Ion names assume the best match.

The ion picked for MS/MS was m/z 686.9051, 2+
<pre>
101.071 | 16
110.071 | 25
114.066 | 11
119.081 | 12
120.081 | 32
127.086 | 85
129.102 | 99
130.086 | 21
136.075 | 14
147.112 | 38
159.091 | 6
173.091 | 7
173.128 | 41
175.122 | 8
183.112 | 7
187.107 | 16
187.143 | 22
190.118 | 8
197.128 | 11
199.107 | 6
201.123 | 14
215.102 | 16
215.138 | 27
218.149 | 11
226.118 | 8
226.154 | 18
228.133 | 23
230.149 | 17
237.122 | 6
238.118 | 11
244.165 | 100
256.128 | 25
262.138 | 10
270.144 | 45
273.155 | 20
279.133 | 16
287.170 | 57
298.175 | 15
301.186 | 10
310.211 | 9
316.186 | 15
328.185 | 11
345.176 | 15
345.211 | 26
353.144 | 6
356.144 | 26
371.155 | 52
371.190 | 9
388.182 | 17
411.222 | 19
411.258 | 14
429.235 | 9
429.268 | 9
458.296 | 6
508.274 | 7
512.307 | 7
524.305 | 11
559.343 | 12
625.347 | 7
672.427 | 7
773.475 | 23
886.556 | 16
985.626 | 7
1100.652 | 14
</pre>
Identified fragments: 244.17: y2 | 129.10: y1-H2O | 371.16: b3-NH3 | 147.11: y1 | 345.21: y3 | 256.13: b2-NH3 | 773.48: y7 | 130.09: y1-NH3 | 273.16: b2 | 226.15: y2-H2O | 388.18: b3 | 886.56: y8 | 298.18: int(TIT-H2O) | 316.19: int(TIT) | 1100.65: y10 | 559.34: y5 | 328.19: y3-NH3 | 429.27: int(LTIT) | 429.24: int(DVLT) | 672.43: y6 | 985.63: y9 | 458.30: y4
Sequence: (carb)-TKDVLTITLTPK (75%); alternatively TK(carb)DVLTITLTPK (15%)
Observed mass: 1371.796 Da

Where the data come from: Sample organism: Rattus norvegicus. The protease used was trypsin.